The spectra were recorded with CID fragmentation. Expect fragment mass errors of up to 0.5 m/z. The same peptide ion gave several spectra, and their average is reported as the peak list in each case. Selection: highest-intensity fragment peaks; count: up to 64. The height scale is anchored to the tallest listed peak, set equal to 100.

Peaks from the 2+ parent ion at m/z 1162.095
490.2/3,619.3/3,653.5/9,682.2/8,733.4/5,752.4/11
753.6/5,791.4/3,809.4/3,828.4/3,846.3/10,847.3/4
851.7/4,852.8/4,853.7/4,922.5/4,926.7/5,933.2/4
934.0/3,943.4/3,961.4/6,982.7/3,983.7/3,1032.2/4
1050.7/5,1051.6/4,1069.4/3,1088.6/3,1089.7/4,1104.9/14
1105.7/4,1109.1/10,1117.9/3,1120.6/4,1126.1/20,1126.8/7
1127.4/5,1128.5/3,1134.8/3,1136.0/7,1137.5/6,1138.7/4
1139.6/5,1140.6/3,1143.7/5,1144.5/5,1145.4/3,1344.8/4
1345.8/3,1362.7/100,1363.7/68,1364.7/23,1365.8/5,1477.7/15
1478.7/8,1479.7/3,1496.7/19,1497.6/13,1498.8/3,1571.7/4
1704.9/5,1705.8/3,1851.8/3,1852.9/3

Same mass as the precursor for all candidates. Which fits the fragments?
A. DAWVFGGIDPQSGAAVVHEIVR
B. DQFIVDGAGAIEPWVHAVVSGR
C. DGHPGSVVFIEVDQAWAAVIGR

Answer: A, DAWVFGGIDPQSGAAVVHEIVR.

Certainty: 99%
Assignments: b(5)+ = 619.3, y(5)+ = 653.5, b(7)+ = 733.4, y(6)+ = 752.4, y(6)+ 13C = 753.6, b(8)-H2O+ = 828.4, b(8)+ = 846.3, b(8)+ 13C = 847.3, y(8)+ = 922.5, y(18)++ = 926.7, b(9)-H2O+ = 943.4, b(9)+ = 961.4, y(10)+ = 1050.7, y(10)+ 13C = 1051.6, y(21)++ = 1104.9, y(11)-NH3+ = 1120.6, y(11)+ = 1137.5, y(11)+ 13C = 1138.7, y(13)-H2O+ = 1344.8, y(13)+ = 1362.7, y(13)+ 13C = 1363.7, y(14)+ = 1477.7, y(14)+ 13C = 1478.7, b(16)+ = 1571.7, y(17)+ = 1704.9, y(17)+ 13C = 1705.8, y(18)+ = 1851.8, y(18)+ 13C = 1852.9